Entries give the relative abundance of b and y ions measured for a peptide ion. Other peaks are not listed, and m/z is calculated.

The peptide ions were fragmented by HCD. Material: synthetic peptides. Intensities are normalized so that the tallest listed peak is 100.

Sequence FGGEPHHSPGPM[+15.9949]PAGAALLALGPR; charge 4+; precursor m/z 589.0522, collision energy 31
175.119=8 [y_1]
205.097=3 [b_2]
221.642=2 [y_4++]
257.161=3 [y_5++]
262.119=3 [b_3]
272.172=9 [y_2]
313.703=5 [y_6++]
329.193=83 [y_3]
370.245=2 [y_7++]
391.161=4 [b_4]
416.514=14 [b_12+++]
442.277=69 [y_4]
448.865=2 [b_13+++]
472.544=2 [b_14+++]
491.551=4 [b_15+++]
502.223=9 [b_10++]
513.314=100 [y_5]
515.230=5 [b_16+++]
538.909=3 [b_17+++]
553.838=2 [y_12++]
624.267=32 [b_12++]
625.273=10 [b_6]
626.398=50 [y_6]
708.312=10 [b_14++]
736.822=19 [b_15++]
739.482=11 [y_7]
762.332=3 [b_7]
772.341=45 [b_16++]
807.860=97 [b_17++]
810.520=7 [y_8]
849.364=5 [b_8]
864.402=54 [b_18++]
920.944=10 [b_19++]
938.578=11 [y_10]
956.462=6 [b_20++]
1003.438=2 [b_10]
1106.668=3 [y_12]
1247.526=5 [b_12]

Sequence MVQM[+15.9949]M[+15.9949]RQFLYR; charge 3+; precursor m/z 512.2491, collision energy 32
175.119=18 [y_1]
231.116=22 [b_2]
338.182=9 [y_2]
359.175=5 [b_3]
441.751=8 [y_6++]
451.266=9 [y_3]
515.269=11 [y_7++]
598.335=10 [y_4]
652.816=100 [y_9++]
702.350=46 [y_10++]
726.393=5 [y_5]

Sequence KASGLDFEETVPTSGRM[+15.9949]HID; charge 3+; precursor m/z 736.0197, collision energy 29
134.045=7 [y_1]
200.139=11 [b_2]
247.129=15 [y_2]
457.277=9 [b_5]
466.716=4 [y_8++]
489.232=7 [b_9++]
515.243=100 [y_9++]
539.756=9 [b_10++]
572.304=13 [b_6]
589.290=8 [b_11++]
719.372=18 [b_7]
744.343=7 [y_13++]
744.346=7 [y_6]
831.378=11 [y_7]
848.415=20 [b_8]
932.425=17 [y_8]
977.457=29 [b_9]
980.465=8 [b_18++]
1003.960=7 [y_18++]
1029.478=96 [y_9]
1039.478=14 [y_19++]
1078.505=35 [b_10]
1177.573=19 [b_11]

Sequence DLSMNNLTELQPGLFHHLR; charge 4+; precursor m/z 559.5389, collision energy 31
175.119=9 [y_1]
229.118=21 [b_2]
281.664=2 [y_4++]
288.203=3 [y_2]
316.150=6 [b_3]
326.187=2 [y_8+++]
411.740=3 [y_6++]
425.262=12 [y_3]
440.251=8 [y_7++]
488.777=100 [y_8++]
561.234=3 [b_5]
562.321=17 [y_4]
609.349=11 [y_10++]
673.870=13 [y_11++]
675.277=15 [b_6]
709.389=14 [y_5]
724.394=40 [y_12++]
780.936=3 [y_13++]
788.361=7 [b_7]
822.473=2 [y_6]
879.495=11 [y_7]
894.979=3 [y_15++]
976.548=79 [y_8]
1104.606=6 [y_9]

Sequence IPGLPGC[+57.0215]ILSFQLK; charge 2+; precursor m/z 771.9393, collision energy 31
147.113=4 [y_1]
211.144=5 [b_2]
260.197=5 [y_2]
268.166=60 [b_3]
381.250=19 [b_4]
388.255=2 [y_3]
478.302=1 [b_5]
504.781=1 [y_8++]
535.324=5 [y_4]
581.818=36 [y_10++]
622.356=11 [y_5]
638.360=6 [y_11++]
695.354=2 [b_7]
715.397=42 [y_13++]
735.440=9 [y_6]
808.439=5 [b_8]
848.524=4 [y_7]
921.523=3 [b_9]
1008.555=5 [y_8]
1065.576=8 [y_9]
1155.623=1 [b_11]
1162.629=100 [y_10]
1275.713=2 [y_11]
1283.682=3 [b_12]
1332.734=11 [y_12]
1396.766=1 [b_13]
1429.787=2 [y_13]

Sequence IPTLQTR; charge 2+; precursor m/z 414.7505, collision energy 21
175.119=1 [y_1]
211.144=5 [b_2]
259.158=1 [y_4++]
276.167=1 [y_2]
309.682=1 [y_5++]
312.192=1 [b_3]
358.208=100 [y_6++]
404.225=3 [y_3]
425.276=1 [b_4]
517.309=4 [y_4]
553.334=1 [b_5]
618.357=14 [y_5]
654.382=1 [b_6]
715.410=13 [y_6]

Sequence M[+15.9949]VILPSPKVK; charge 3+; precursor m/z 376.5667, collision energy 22
147.113=5 [y_1]
236.168=20 [y_4++]
246.181=4 [y_2]
247.111=19 [b_2]
279.684=2 [y_5++]
328.211=100 [y_6++]
360.195=19 [b_3]
374.276=5 [y_3]
384.753=47 [y_7++]
441.295=24 [y_8++]
471.329=67 [y_4]
473.279=23 [b_4]
490.829=6 [y_9++]
558.361=15 [y_5]
570.332=3 [b_5]
655.414=80 [y_6]
768.498=5 [y_7]

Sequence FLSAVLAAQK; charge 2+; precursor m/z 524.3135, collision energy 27
147.113=2 [y_1]
261.160=31 [b_2]
275.171=3 [y_2]
315.203=1 [y_6++]
346.208=5 [y_3]
348.192=6 [b_3]
350.721=1 [y_7++]
394.237=1 [y_8++]
417.246=9 [y_4]
419.229=2 [b_4]
450.779=1 [y_9++]
518.297=2 [b_5]
530.330=16 [y_5]
629.398=14 [y_6]
631.381=1 [b_6]
700.435=12 [y_7]
702.419=1 [b_7]
773.456=1 [b_8]
787.467=100 [y_8]
900.551=5 [y_9]

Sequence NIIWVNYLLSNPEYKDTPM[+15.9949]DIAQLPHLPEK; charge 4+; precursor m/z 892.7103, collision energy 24
147.113=3 [y_1]
228.134=100 [b_2]
341.218=59 [b_3]
360.706=1 [y_6++]
373.208=19 [y_3]
417.248=1 [y_7++]
486.292=4 [y_4]
516.795=1 [y_9++]
527.298=16 [b_4]
573.338=2 [y_10++]
623.351=1 [y_5]
626.366=8 [b_5]
671.343=1 [y_17+++]
720.404=20 [y_6]
740.409=2 [b_6]
746.709=5 [y_19+++]
752.895=18 [y_13++]
784.723=3 [y_20+++]
803.419=5 [y_14++]
813.734=7 [y_21+++]
833.488=4 [y_7]
851.428=7 [y_22+++]
860.932=2 [y_15++]
889.123=8 [y_23+++]
903.472=5 [b_7]
924.980=3 [y_16++]
943.477=4 [y_24+++]
961.547=4 [y_8]
981.492=14 [y_25+++]
1006.512=2 [y_17++]
1014.514=14 [y_26+++]
1016.556=3 [b_8]
1032.584=8 [y_9]
1076.541=26 [y_27+++]
1114.236=18 [y_28+++]
1119.559=13 [y_19++]
1129.641=2 [b_9]
1145.668=1 [y_10]
1220.097=9 [y_21++]
1276.639=6 [y_22++]
1333.181=3 [y_23++]
1414.712=1 [y_24++]
1473.241=1 [b_25++]
1504.783=2 [y_13]

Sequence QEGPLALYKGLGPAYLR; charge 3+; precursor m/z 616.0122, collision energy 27
175.119=11 [y_1]
258.108=16 [b_2]
288.203=3 [y_2]
310.182=24 [y_5++]
315.130=6 [b_3]
338.692=15 [y_6++]
395.235=2 [y_7++]
451.266=5 [y_3]
487.793=23 [y_9++]
529.287=3 [b_10++]
569.324=50 [y_10++]
619.356=36 [y_5]
625.866=83 [y_11++]
661.385=100 [y_12++]
676.378=57 [y_6]
717.927=15 [y_13++]
766.453=22 [y_14++]
789.462=9 [y_7]
794.964=92 [y_15++]
846.483=56 [y_8]
859.485=14 [y_16++]
974.578=12 [y_9]
1137.641=5 [y_10]